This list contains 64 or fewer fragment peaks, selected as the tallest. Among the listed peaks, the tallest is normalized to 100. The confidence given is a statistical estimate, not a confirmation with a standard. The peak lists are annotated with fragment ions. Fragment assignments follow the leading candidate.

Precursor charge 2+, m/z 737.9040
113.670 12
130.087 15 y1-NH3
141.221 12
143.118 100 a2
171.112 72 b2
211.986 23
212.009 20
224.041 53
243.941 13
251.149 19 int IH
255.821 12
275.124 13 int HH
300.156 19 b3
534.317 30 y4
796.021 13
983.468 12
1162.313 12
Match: AVEETANIIHHLK [fairly confident]
Mods: none
Theoretical neutral mass: 1473.7940 Da
Matched intensity: 60%
Bonds covered: 3 of 12
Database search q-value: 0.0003
Protein: Putative pyruvate, phosphate dikinase regulatory protein (yqfL, P54470)
Taxon: Bacillus subtilis
Observed mass: 1473.793 Da
Stretches of unproven order: A1-V2, E4-I9, H10-K13

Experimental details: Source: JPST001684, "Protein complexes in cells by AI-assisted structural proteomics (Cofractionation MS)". Sample: Bacillus subtilis subsp. subtilis str. 168. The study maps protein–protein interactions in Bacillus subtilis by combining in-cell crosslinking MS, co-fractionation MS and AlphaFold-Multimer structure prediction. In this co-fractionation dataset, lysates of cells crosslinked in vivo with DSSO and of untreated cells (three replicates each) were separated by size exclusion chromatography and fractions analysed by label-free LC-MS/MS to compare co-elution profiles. Enzyme: trypsin. The data come from Q Exactive.